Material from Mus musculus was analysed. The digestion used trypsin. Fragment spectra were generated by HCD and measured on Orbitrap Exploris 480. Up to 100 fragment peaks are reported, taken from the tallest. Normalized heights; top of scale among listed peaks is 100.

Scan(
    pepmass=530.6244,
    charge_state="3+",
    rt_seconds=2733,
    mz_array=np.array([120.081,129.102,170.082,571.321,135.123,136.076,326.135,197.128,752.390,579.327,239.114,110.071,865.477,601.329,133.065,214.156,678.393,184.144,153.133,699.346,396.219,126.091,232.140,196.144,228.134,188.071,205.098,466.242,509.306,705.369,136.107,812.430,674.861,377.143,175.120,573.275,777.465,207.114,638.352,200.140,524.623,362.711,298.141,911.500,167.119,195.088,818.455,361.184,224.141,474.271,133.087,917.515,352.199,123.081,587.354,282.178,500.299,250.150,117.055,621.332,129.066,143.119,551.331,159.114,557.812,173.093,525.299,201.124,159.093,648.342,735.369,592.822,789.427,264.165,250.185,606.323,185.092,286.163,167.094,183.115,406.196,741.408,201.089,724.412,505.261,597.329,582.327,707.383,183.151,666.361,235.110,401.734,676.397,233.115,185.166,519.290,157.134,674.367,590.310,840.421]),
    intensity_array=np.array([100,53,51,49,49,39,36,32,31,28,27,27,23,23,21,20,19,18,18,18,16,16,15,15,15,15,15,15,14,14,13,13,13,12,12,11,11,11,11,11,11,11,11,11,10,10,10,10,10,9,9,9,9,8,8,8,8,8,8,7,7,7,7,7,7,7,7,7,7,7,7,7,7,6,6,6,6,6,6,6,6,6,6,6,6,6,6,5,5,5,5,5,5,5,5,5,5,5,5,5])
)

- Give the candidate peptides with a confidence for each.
  QLFSDK[Label:13C(6)]LNEINEK[Label:13C(6)]
Conf.: 0.99
Alternative assignments: none in contention

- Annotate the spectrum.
  - 120.081: imm. F
- 135.123: y1-H2O
- 752.390: y6
- 865.477: y7
- 601.329: y10++
- 214.156: a2
- 153.133: y1
- 396.219: y3
- 509.306: y4
- 136.107: y1-NH3
- 674.861: y11++
- 573.275: b5-H2O
- 638.352: y5
- 524.623: prec-H2O+++
- 224.141: b2-H2O
- 282.178: y2
- 500.299: y8++
- 557.812: y9++
- 735.369: y6-NH3
- 592.822: y10-NH3++
- 264.165: y2-H2O
- 707.383: b6-H2O